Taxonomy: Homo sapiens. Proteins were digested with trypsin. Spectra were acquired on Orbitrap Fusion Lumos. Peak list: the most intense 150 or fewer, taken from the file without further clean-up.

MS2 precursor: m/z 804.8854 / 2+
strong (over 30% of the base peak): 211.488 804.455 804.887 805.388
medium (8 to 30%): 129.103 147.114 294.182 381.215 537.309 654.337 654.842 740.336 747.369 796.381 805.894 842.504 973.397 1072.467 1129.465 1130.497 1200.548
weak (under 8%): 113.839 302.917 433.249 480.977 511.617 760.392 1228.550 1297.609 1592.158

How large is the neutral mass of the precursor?
Multiplying (m/z − 1.00728) by 2 gives a neutral mass of 1607.756 Da.

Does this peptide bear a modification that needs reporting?
None to report.

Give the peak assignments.
147.11 -> y1 +K; 294.18 -> y2 +F; 381.22 -> y3 +S; 537.31 -> y5 +GV; 654.34 -> y12++; 747.37 -> y14++ +AD; 973.40 -> b9; 1072.47 -> b10 +V; 1129.47 -> b11 +G; 1228.55 -> b12 +V; 129.10 -> y1-H2O; 796.38 -> parent-NH3++; 804.89 -> parent++; 654.84 -> y12++ iso1; 805.39 -> parent++ iso1; 805.89 -> parent++ iso2

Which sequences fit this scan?
DADSRNDQAVGVSFK
Posterior probability: 99%

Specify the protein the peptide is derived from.
Synemin (SYNM, O15061), residues 1492 to 1506.

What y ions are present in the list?
y1, y2, y3, y5, y12 and y14.